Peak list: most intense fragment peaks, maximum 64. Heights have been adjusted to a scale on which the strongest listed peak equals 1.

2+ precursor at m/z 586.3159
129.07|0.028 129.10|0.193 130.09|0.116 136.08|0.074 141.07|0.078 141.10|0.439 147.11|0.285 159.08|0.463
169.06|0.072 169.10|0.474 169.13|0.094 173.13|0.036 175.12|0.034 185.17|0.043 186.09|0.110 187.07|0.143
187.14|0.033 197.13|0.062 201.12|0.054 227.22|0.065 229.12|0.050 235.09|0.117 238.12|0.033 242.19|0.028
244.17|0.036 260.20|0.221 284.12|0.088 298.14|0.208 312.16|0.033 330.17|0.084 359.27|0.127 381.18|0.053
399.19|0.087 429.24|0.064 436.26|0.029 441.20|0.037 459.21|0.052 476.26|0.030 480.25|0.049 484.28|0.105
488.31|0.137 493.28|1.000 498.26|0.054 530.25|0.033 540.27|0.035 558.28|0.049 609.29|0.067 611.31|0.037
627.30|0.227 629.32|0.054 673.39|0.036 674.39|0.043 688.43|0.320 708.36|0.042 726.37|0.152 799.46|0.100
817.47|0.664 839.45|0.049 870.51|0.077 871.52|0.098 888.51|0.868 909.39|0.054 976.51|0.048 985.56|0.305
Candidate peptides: {"DAPAQ(deam)TVEVLK": 0.99}
Modified residues: deamidation on Q5
Monoisotopic mass: 1170.6132 Da
Intensity explained: 79%
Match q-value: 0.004
Neutral mass: 1170.617 Da
Peaks accounted for: 129.10 -> y(1)-H2O, 130.09 -> y(1)-NH3, 141.10 -> int. AP-CO, 147.11 -> y(1), 159.08 -> a(2), 169.06 -> b(2)-H2O, 169.10 -> int. AP, 173.13 -> int. TV-CO, 187.07 -> b(2), 201.12 -> int. TV, 229.12 -> int. VE, 242.19 -> y(2)-H2O, 260.20 -> y(2), 284.12 -> b(3), 298.14 -> int. PAQ(deam), 312.16 -> int. Q(deam)TV-H2O, 330.17 -> int. Q(deam)TV, 359.27 -> y(3), 399.19 -> int. PAQ(deam)T, 429.24 -> int. TVEV, 459.21 -> int. Q(deam)TVE, 484.28 -> y(9)-H2O++, 488.31 -> y(4), 493.28 -> y(9)++, 498.26 -> int. PAQ(deam)TV, 627.30 -> int. PAQ(deam)TVE, 688.43 -> y(6), 799.46 -> y(7)-H2O, 817.47 -> y(7), 888.51 -> y(8), 985.56 -> y(9)

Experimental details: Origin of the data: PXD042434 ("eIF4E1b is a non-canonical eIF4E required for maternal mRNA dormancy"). The biological source of the sample is Danio rerio. The peptides come from proteins digested with trypsin. The experiment used HCD for fragmentation.